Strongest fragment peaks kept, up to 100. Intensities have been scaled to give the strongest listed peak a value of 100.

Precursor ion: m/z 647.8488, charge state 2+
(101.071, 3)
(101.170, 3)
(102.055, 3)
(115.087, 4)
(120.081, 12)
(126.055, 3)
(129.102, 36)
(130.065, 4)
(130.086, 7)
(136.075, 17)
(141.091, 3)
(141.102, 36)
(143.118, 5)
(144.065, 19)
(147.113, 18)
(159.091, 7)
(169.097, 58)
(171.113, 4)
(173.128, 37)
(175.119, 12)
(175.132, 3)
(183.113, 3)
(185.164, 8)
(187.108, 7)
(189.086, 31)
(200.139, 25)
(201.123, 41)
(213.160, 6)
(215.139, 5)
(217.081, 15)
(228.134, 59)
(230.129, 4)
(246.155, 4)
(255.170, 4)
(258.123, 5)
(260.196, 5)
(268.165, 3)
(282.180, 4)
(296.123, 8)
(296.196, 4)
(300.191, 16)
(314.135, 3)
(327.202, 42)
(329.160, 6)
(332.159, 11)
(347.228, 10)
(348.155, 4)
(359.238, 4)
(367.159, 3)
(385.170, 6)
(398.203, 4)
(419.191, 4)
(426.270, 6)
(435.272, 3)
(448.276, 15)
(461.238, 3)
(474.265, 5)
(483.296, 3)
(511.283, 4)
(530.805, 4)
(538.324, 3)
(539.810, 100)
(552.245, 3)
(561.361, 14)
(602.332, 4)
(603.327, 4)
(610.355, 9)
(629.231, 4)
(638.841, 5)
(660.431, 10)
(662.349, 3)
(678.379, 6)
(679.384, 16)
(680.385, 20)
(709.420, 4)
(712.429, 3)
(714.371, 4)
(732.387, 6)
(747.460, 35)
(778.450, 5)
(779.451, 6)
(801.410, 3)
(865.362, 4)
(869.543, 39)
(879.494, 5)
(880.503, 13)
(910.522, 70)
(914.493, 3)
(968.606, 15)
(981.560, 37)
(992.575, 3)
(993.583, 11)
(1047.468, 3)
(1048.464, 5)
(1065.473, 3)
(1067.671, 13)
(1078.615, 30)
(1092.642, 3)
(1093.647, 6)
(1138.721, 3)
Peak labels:
147.113 → y1 +K
260.196 → y2 +L
347.228 → y3 +S
448.276 → y4 +T
561.361 → y5 +L
660.431 → y6 +V
747.460 → y7 +S
910.522 → y8 +Y
981.560 → y9 +A
1078.615 → y10 +P
539.810 → y10^2+
217.081 → b2 +DT
314.135 → b3 +P
385.170 → b4 +A
129.102 → y1-18
130.086 → y1-17
530.805 → y10-18^2+
296.123 → b3-18
367.159 → b4-18
189.086 → a2
638.841 → p-18^2+
282.180 → internal-SVL-18
300.191 → internal-SVL
332.159 → internal-PAY
419.191 → internal-PAYS
136.075 → Imm-Y
Putative peptide: DTPAYSVLTSLK
Confidence: 0.99
Mods: none
Elemental formula: C58H95N13O20
Monoisotopic mass: 1293.6816 Da
Precursor error: +1.1 ppm
Intensity explained: 42%
Bond coverage: 10 of 11
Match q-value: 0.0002
Neutral mass: 1293.683 Da
Order not fixed by the main ion series: D1-T2
Further peaks fit a co-eluting peptide: WAALGYDISDDQQDIAR (3+, m/z 646.31): y1 175.119, y2 246.155, b2 258.123, b3 329.160, y3 359.238, y4 474.265, y9 1047.468

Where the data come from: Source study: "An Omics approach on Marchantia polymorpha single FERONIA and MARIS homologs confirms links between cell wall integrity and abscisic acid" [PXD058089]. The origin of the sample is Marchantia polymorpha. Enzyme used for proteolysis: trypsin. Instrument: Q Exactive Plus, HCD.